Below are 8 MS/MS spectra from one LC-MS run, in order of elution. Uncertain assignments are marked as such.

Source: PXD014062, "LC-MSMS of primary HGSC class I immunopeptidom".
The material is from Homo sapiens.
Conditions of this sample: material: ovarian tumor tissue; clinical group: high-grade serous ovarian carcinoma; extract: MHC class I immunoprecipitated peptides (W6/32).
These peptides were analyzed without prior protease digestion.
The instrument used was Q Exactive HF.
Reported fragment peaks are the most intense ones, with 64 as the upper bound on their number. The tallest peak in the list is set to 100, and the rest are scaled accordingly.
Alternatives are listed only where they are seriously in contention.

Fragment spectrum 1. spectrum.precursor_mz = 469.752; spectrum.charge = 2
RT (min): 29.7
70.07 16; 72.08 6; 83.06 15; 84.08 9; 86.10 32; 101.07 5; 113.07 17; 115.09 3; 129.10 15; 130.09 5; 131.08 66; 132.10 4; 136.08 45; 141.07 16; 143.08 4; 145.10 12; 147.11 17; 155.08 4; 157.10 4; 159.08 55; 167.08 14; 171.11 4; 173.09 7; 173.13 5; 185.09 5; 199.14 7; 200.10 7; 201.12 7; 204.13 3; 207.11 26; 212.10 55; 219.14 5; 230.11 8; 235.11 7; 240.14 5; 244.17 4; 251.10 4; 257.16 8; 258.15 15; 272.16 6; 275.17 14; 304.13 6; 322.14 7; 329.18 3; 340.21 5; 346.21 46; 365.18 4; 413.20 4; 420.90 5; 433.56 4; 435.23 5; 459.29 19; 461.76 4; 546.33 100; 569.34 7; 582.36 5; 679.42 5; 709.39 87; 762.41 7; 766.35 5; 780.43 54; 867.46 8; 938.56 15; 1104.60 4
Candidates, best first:
* ASAYSIAQK	99%
Protein match: 3'(2'),5'-bisphosphate nucleotidase 1 (BPNT1, O95861)
Ions assigned: 147.11 y1, 275.17 y2, 346.21 y3, 459.29 y4, 546.33 y5, 709.39 y6, 780.43 y7, 867.46 y8, 159.08 b2, 230.11 b3, 129.10 y1-H2O, 130.09 y1-NH3, 257.16 y2-H2O, 258.15 y2-NH3, 329.18 y3-NH3, 762.41 y7-H2O, 141.07 b2-H2O, 212.10 b3-H2O, 131.08 a2, 173.13 int(SI-CO), 200.10 int(AQ), 201.12 int(SI), 207.11 int(AY-CO), 235.11 int(AY), 251.10 int(YS), 272.16 int(SIA), 304.13 int(SAY-H2O), 322.14 int(SAY), 435.23 int(AYSI), 84.08 Imm-K-NH3, 86.10 Imm-L/I, 101.07 Imm-Q, 136.08 Imm-Y

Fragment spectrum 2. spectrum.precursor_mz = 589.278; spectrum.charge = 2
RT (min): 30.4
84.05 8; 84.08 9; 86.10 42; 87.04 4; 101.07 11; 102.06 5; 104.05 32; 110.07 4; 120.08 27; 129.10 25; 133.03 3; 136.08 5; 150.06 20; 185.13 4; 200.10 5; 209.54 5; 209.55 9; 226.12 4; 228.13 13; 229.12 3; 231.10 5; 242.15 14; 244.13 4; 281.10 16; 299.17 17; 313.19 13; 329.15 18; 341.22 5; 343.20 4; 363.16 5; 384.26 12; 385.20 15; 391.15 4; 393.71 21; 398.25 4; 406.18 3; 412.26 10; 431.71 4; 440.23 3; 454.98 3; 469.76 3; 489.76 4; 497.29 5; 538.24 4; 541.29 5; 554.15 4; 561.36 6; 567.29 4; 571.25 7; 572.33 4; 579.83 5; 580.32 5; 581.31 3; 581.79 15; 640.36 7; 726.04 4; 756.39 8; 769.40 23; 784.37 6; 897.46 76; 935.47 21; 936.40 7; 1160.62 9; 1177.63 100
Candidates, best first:
* IQRQNEQMM	99%
Protein match: Guanylate-binding protein 5 (GBP5, Q96PP8)
Ions assigned: 150.06 y1, 281.10 y2, 936.40 y7, 242.15 b2, 398.25 b3, 640.36 b5, 769.40 b6, 385.20 b6(2+), 897.46 b7, 391.15 y3-H2O, 440.23 b7-H2O(2+), 84.05 Imm-E-H2O, 86.10 Imm-L/I, 101.07 Imm-Q, 102.06 Imm-E, 104.05 Imm-M

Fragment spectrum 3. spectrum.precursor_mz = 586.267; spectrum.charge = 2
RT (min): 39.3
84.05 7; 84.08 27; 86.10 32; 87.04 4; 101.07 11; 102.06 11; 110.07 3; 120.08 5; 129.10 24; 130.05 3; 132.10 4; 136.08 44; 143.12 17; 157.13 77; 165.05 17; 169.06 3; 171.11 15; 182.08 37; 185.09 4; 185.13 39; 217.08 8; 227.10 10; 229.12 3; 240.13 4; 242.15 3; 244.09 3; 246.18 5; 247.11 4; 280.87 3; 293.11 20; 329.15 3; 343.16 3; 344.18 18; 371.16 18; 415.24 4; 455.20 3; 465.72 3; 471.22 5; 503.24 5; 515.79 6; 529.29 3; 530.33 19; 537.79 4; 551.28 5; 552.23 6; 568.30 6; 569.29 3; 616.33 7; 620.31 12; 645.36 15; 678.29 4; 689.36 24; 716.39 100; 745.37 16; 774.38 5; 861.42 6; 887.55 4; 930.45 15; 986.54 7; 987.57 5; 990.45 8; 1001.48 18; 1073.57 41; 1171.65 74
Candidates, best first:
* KTFNEPGSEY	90%
Protein match: SWI/SNF-related matrix-associated actin-dependent regulator of chromatin subfamily A member 4 (SMARCA4, P51532)
Ions assigned: 182.08 y1, 552.23 y5, 620.31 b5, 774.38 b7, 861.42 b8, 990.45 b9, 293.11 y2-H2O, 84.05 Imm-E-H2O, 84.08 Imm-K-NH3, 102.06 Imm-E, 120.08 Imm-F, 136.08 Imm-Y

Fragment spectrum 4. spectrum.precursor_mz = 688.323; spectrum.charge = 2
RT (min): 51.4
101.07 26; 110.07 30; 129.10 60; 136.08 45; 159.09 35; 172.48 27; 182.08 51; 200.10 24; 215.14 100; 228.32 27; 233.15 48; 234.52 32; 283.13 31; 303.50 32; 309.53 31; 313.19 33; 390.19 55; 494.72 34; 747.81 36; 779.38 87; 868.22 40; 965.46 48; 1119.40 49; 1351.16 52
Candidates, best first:
* RQHEVEWQTY	90%
Protein match: Transmembrane protein 62 (TMEM62, Q0P6H9)
Ions assigned: 182.08 y1, 283.13 y2, 779.38 b6, 390.19 b6(2+), 965.46 b7, 101.07 Imm-Q, 110.07 Imm-H, 136.08 Imm-Y, 159.09 Imm-W

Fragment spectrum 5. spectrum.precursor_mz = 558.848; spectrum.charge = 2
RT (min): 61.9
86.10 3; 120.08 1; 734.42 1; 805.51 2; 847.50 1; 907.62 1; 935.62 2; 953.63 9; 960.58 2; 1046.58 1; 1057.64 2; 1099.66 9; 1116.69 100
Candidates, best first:
* RIIPRSVLY	90%
Protein match: Nucleosome assembly protein 1-like 1 (NAP1L1, P55209)
Ions assigned: 734.42 y6, 847.50 y7, 960.58 y8, 935.62 b8, 805.51 b7-NH3, 907.62 a8, 1116.69 parent, 86.10 Imm-L/I

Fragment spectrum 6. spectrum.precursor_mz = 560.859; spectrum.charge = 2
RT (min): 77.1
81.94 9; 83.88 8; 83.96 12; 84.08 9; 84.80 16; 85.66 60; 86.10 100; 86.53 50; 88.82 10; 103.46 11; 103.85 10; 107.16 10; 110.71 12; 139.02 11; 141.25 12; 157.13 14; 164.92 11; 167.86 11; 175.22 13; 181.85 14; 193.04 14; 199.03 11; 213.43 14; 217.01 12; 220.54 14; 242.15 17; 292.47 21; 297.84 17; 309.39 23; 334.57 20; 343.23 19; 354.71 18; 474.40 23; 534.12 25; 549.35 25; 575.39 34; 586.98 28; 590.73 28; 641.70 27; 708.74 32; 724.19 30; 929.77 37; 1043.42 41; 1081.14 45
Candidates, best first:
* LQNPLLVPVK	60%
* something else	40%
Ions assigned: 343.23 y3, 242.15 b2, 84.08 Imm-K-NH3, 86.10 Imm-L/I

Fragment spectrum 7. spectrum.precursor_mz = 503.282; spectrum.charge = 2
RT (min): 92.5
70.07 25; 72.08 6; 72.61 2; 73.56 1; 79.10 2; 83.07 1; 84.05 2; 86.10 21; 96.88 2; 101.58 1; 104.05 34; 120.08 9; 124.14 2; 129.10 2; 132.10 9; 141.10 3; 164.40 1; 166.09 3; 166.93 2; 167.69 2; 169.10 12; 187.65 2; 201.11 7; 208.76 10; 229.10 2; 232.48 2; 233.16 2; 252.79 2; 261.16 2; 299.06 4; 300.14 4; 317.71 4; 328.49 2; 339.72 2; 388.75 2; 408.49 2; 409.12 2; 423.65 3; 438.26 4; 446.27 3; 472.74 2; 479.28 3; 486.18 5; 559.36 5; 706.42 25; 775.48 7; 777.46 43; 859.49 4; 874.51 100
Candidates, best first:
* MPAFLRSAL	99%
Protein match: U3 small nucleolar RNA-associated protein 4 homolog (UTP4, Q969X6)
Ions assigned: 132.10 y1, 446.27 y4, 559.36 y5, 706.42 y6, 777.46 y7, 874.51 y8, 229.10 b2, 300.14 b3, 201.11 a2, 141.10 int(PA-CO), 169.10 int(PA), 70.07 Imm-P, 86.10 Imm-L/I, 104.05 Imm-M, 120.08 Imm-F

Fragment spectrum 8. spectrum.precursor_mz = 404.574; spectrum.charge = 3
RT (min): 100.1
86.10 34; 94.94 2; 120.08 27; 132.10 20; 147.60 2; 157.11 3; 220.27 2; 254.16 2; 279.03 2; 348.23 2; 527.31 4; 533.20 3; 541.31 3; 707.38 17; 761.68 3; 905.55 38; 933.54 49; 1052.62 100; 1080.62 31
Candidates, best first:
* RPCPPRLLFL	90%
Protein match: Nonsense-mediated mRNA decay factor SMG8 (SMG8, Q8ND04)
Ions assigned: 132.10 y1, 254.16 b2, 707.38 b6, 933.54 b8, 1080.62 b9, 905.55 a8, 1052.62 a9, 86.10 Imm-L/I, 120.08 Imm-F